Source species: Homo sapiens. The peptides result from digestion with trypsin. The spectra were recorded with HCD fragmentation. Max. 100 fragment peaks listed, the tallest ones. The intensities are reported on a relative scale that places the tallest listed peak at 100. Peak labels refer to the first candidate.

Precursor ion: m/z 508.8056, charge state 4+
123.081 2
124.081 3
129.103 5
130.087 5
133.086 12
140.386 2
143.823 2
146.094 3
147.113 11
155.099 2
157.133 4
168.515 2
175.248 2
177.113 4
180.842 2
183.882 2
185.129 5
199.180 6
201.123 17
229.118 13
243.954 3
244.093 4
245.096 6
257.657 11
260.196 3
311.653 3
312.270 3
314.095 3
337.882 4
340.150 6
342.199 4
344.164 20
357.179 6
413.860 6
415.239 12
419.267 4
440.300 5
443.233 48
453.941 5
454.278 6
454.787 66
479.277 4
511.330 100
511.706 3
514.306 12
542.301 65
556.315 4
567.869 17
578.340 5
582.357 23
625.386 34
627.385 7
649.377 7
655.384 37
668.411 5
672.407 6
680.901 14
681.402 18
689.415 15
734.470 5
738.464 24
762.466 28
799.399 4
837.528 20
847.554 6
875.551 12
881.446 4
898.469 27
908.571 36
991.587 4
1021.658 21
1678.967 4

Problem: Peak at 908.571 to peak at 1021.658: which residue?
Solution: Observed difference: 113.087. Matching residue: leucine or isoleucine (L/I). Residue mass: 113.084.

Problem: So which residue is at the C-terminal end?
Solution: Lysine, K.

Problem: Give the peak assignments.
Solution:
| m/z | ion |
|---|---|
| 147.113 | y1 +K |
| 260.196 | y2 +I |
| 582.357 | y5 +PPQ |
| 738.464 | y6 +R |
| 837.528 | y7 +V |
| 419.267 | y7^2 |
| 908.571 | y8 +A |
| 454.787 | y8^2 |
| 1021.658 | y9 +L |
| 511.330 | y9^2 |
| 567.869 | y10^2 +I |
| 625.386 | y11^2 +D |
| 689.415 | y12^2 +Q |
| 344.164 | b3 +VPM[Oxidation] |
| 443.233 | b4 +V |
| 542.301 | b5 +V |
| 655.384 | b6 +L |
| 898.469 | b8 +QD |
| 129.103 | y1-H2O |
| 130.087 | y1-NH3 |
| 680.901 | y12-NH3^2 |
| 881.446 | b8-NH3 |
| 415.239 | a4 |
| 514.306 | a5 |
| 627.385 | a6 |
| 157.133 | LA-CO internal |
| 185.129 | LA internal |
| 201.123 | DI-CO internal |
| 229.118 | DI internal |
| 244.093 | QD internal |
| 245.096 | PM[Oxidation] internal |
| 342.199 | DIL internal |
| 357.179 | LQD internal |
| 440.300 | LAVR internal |
| 556.315 | PM[Oxidation]VVL internal |
| 681.402 | y12-NH3^2 isotope |

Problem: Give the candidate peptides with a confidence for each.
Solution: VPM[Oxidation]VVLQDILAVRPPQIK - 98%

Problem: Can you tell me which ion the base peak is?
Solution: m/z 511.330 is assigned as y9^2, that is, the last 9 residues (LAVRPPQIK), charge 2+.